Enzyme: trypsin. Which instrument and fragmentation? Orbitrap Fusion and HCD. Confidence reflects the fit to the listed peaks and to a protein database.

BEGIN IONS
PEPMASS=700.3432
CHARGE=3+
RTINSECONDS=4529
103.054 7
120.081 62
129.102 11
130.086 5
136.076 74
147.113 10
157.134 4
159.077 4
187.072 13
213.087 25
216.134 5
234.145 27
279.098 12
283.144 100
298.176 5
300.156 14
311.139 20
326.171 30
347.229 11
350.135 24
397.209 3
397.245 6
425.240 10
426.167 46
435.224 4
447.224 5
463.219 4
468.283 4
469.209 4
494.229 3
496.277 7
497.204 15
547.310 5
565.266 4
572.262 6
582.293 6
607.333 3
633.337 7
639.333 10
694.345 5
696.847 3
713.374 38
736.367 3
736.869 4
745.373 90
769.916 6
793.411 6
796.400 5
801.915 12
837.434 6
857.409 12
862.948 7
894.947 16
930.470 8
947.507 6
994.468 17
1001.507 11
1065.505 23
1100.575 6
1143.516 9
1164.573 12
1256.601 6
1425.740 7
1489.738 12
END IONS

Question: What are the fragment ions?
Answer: 120.08 immonium F | 129.10 y(1)-H2O | 130.09 y(1)-NH3 | 136.08 immonium Y | 147.11 y(1) | 159.08 DA-CO internal | 187.07 DA internal | 213.09 PD internal | 216.13 y(2)-H2O | 234.15 y(2) | 279.10 YD internal | 283.14 a(2) | 300.16 DAL internal | 311.14 b(2) | 326.17 LPD internal | 347.23 y(3) | 350.14 YDA internal | 397.21 DALP internal | 425.24 PDIV internal | 426.17 b(3) | 463.22 YDAL internal | 469.21 a(4) | 496.28 PDIVA internal | 497.20 b(4) | 547.31 y(5) | 607.33 y(11)-CH4SO^2 | 633.34 PDIVAH internal | 639.33 y(11)^2 | 694.35 y(6) | 696.85 y(12)^2 | 713.37 y(13)-CH4SO^2 | 736.37 y(13)-H2O^2 | 736.87 y(13)-H2O^2+i | 745.37 y(13)^2 | 769.92 y(14)-CH4SO^2 | 793.41 y(7)-CH4SO | 801.92 y(14)^2 | 837.43 y(15)^2 | 857.41 y(7) | 862.95 y(16)-CH4SO^2 | 894.95 y(16)^2 | 930.47 y(8)-CH4SO | 994.47 y(8) | 1001.51 y(9)-CH4SO | 1065.51 y(9) | 1100.58 y(10)-CH4SO | 1164.57 y(10) | 1425.74 y(13)-CH4SO | 1489.74 y(13)

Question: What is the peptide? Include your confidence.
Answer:
1. FYDALPDIVAHYM(+15.99)AEISK (high)

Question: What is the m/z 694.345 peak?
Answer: m/z 694.345 = y(6); the last 6 residues (MAEISK), charge 1+.

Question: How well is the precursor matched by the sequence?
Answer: A theoretical m/z of 700.3433 puts the error at -0.2 ppm.